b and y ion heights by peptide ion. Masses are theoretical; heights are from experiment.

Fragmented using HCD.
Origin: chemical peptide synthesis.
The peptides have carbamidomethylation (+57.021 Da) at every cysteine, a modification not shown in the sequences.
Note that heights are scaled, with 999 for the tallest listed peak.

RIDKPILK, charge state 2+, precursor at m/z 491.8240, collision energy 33
• mz 147.113; relInt 869; ion y_1
• mz 257.161; relInt 19; ion b_4^2
• mz 260.197; relInt 821; ion y_2
• mz 270.192; relInt 54; ion b_2
• mz 305.687; relInt 404; ion b_5^2
• mz 362.229; relInt 467; ion b_6^2
• mz 373.281; relInt 41; ion y_3
• mz 385.219; relInt 999; ion b_3
• mz 418.771; relInt 253; ion b_7^2
• mz 470.334; relInt 195; ion y_4
• mz 513.314; relInt 826; ion b_4
• mz 598.429; relInt 152; ion y_5
• mz 610.367; relInt 96; ion b_5
• mz 713.456; relInt 20; ion y_6
• mz 723.451; relInt 791; ion b_6
• mz 826.540; relInt 26; ion y_7
• mz 836.535; relInt 528; ion b_7

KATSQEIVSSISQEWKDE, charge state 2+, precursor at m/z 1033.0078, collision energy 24
• mz 200.139; relInt 36; ion b_2
• mz 301.187; relInt 54; ion b_3
• mz 391.182; relInt 392; ion y_3
• mz 516.272; relInt 48; ion b_10^2
• mz 516.278; relInt 48; ion b_5
• mz 577.262; relInt 272; ion y_4
• mz 645.320; relInt 170; ion b_6
• mz 706.304; relInt 127; ion y_5
• mz 744.881; relInt 97; ion b_14^2
• mz 758.404; relInt 240; ion b_7
• mz 834.363; relInt 84; ion y_6
• mz 837.920; relInt 81; ion b_15^2
• mz 857.473; relInt 478; ion b_8
• mz 901.968; relInt 155; ion b_16^2
• mz 921.395; relInt 319; ion y_7
• mz 933.442; relInt 62; ion y_16^2
• mz 944.505; relInt 124; ion b_9
• mz 959.481; relInt 999; ion b_17^2
• mz 968.960; relInt 73; ion y_17^2
• mz 1121.511; relInt 91; ion y_9
• mz 1144.621; relInt 189; ion b_11
• mz 1208.543; relInt 317; ion y_10
• mz 1231.653; relInt 85; ion b_12
• mz 1307.611; relInt 122; ion y_11
• mz 1359.711; relInt 61; ion b_13
• mz 1420.695; relInt 69; ion y_12
• mz 1488.754; relInt 89; ion b_14

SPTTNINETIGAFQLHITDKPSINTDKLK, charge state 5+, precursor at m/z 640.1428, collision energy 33
• mz 147.113; relInt 761; ion y_1
• mz 185.092; relInt 216; ion b_2
• mz 202.127; relInt 26; ion y_5^3
• mz 260.197; relInt 209; ion y_2
• mz 286.140; relInt 43; ion b_3
• mz 387.187; relInt 62; ion b_4
• mz 388.292; relInt 160; ion y_3
• mz 501.230; relInt 362; ion b_5
• mz 508.293; relInt 345; ion y_9^2
• mz 572.340; relInt 172; ion y_10^2
• mz 614.314; relInt 426; ion b_6
• mz 666.705; relInt 226; ion y_17^3
• mz 680.378; relInt 142; ion y_12^2
• mz 690.385; relInt 203; ion y_18^3
• mz 709.392; relInt 999; ion y_19^3
• mz 718.409; relInt 145; ion y_6
• mz 728.357; relInt 151; ion b_7
• mz 736.920; relInt 114; ion y_13^2
• mz 747.086; relInt 265; ion y_20^3
• mz 805.449; relInt 276; ion y_14^2
• mz 857.400; relInt 155; ion b_8
• mz 861.991; relInt 171; ion y_15^2
• mz 918.525; relInt 116; ion y_8
• mz 926.020; relInt 75; ion y_16^2
• mz 958.448; relInt 130; ion b_9
• mz 999.555; relInt 109; ion y_17^2
• mz 1015.578; relInt 264; ion y_9
• mz 1063.584; relInt 257; ion y_19^2
• mz 1359.748; relInt 47; ion y_12

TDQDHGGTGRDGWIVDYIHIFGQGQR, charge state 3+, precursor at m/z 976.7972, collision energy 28
• mz 175.119; relInt 149; ion y_1
• mz 360.199; relInt 71; ion y_3
• mz 460.167; relInt 77; ion b_4
• mz 471.749; relInt 532; ion y_8^2
• mz 488.258; relInt 56; ion y_4
• mz 528.291; relInt 62; ion y_9^2
• mz 545.279; relInt 375; ion y_5
• mz 597.226; relInt 177; ion b_5
• mz 599.248; relInt 90; ion b_12^2
• mz 609.823; relInt 196; ion y_10^2
• mz 654.248; relInt 79; ion b_6
• mz 667.336; relInt 113; ion y_11^2
• mz 692.347; relInt 909; ion y_6
• mz 748.829; relInt 208; ion b_14^2
• mz 798.363; relInt 246; ion b_15^2
• mz 805.432; relInt 641; ion y_7
• mz 855.877; relInt 792; ion b_16^2
• mz 894.963; relInt 64; ion y_15^2
• mz 937.409; relInt 443; ion b_17^2
• mz 942.490; relInt 999; ion y_8
• mz 993.951; relInt 382; ion b_18^2
• mz 1055.574; relInt 198; ion y_9
• mz 1062.480; relInt 338; ion b_19^2
• mz 1119.022; relInt 166; ion b_20^2
• mz 1140.466; relInt 100; ion b_11
• mz 1166.583; relInt 192; ion y_21^2
• mz 1218.638; relInt 232; ion y_10
• mz 1333.665; relInt 181; ion y_11
• mz 1432.733; relInt 117; ion y_12
• mz 1710.747; relInt 98; ion b_16

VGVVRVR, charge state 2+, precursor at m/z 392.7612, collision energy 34
• mz 157.097; relInt 282; ion b_2
• mz 175.119; relInt 999; ion y_1
• mz 256.166; relInt 183; ion b_3
• mz 265.182; relInt 45; ion y_4^2
• mz 274.187; relInt 177; ion y_2
• mz 314.716; relInt 171; ion y_5^2
• mz 343.227; relInt 563; ion y_6^2
• mz 430.288; relInt 49; ion y_3
• mz 511.335; relInt 314; ion b_5
• mz 529.357; relInt 320; ion y_4
• mz 610.404; relInt 49; ion b_6
• mz 628.425; relInt 241; ion y_5
• mz 685.447; relInt 352; ion y_6

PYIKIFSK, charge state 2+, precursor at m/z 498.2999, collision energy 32
• mz 147.113; relInt 163; ion y_1
• mz 261.123; relInt 687; ion b_2
• mz 311.700; relInt 42; ion y_5^2
• mz 368.242; relInt 249; ion y_6^2
• mz 374.207; relInt 229; ion b_3
• mz 494.297; relInt 17; ion y_4
• mz 622.392; relInt 999; ion y_5
• mz 735.476; relInt 477; ion y_6
• mz 849.487; relInt 29; ion b_7

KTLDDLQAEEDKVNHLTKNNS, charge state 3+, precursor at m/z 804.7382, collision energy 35
• mz 106.050; relInt 92; ion y_1
• mz 220.093; relInt 363; ion y_2
• mz 230.150; relInt 999; ion b_2
• mz 334.136; relInt 395; ion y_3
• mz 343.234; relInt 287; ion b_3
• mz 343.690; relInt 57; ion b_6^2
• mz 407.214; relInt 91; ion y_7^2
• mz 407.719; relInt 99; ion b_7^2
• mz 458.261; relInt 669; ion b_4
• mz 462.231; relInt 879; ion y_4
• mz 563.278; relInt 804; ion y_5
• mz 573.288; relInt 741; ion b_5
• mz 577.817; relInt 121; ion y_10^2
• mz 635.331; relInt 92; ion y_11^2
• mz 676.362; relInt 366; ion y_6
• mz 686.372; relInt 511; ion b_6
• mz 743.375; relInt 126; ion b_13^2
• mz 764.374; relInt 167; ion y_13^2
• mz 799.892; relInt 176; ion y_14^2
• mz 800.397; relInt 143; ion b_14^2
• mz 813.421; relInt 419; ion y_7
• mz 814.430; relInt 630; ion b_7
• mz 863.921; relInt 92; ion y_15^2
• mz 868.926; relInt 191; ion b_15^2
• mz 885.468; relInt 335; ion b_8
• mz 920.463; relInt 141; ion y_16^2
• mz 925.468; relInt 193; ion b_16^2
• mz 927.464; relInt 425; ion y_8
• mz 975.992; relInt 115; ion b_17^2
• mz 1014.510; relInt 227; ion b_9
• mz 1026.533; relInt 207; ion y_9
• mz 1035.490; relInt 105; ion y_18^2
• mz 1142.556; relInt 122; ion y_20^2
• mz 1143.553; relInt 191; ion b_10
• mz 1154.628; relInt 143; ion y_10
• mz 1258.580; relInt 273; ion b_11
• mz 1269.655; relInt 95; ion y_11

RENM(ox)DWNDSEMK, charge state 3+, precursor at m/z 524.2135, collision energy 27
• mz 147.113; relInt 290; ion y_1
• mz 274.118; relInt 218; ion b_4^2
• mz 278.153; relInt 180; ion y_2
• mz 286.151; relInt 72; ion b_2
• mz 331.632; relInt 97; ion b_5^2
• mz 400.194; relInt 601; ion b_3
• mz 424.671; relInt 90; ion b_6^2
• mz 481.693; relInt 48; ion b_7^2
• mz 494.228; relInt 233; ion y_4
• mz 547.229; relInt 202; ion b_4
• mz 609.255; relInt 434; ion y_5
• mz 662.256; relInt 841; ion b_5
• mz 723.298; relInt 999; ion y_6
• mz 848.336; relInt 136; ion b_6
• mz 909.377; relInt 195; ion y_7
• mz 1024.404; relInt 79; ion y_8
• mz 1077.405; relInt 33; ion b_8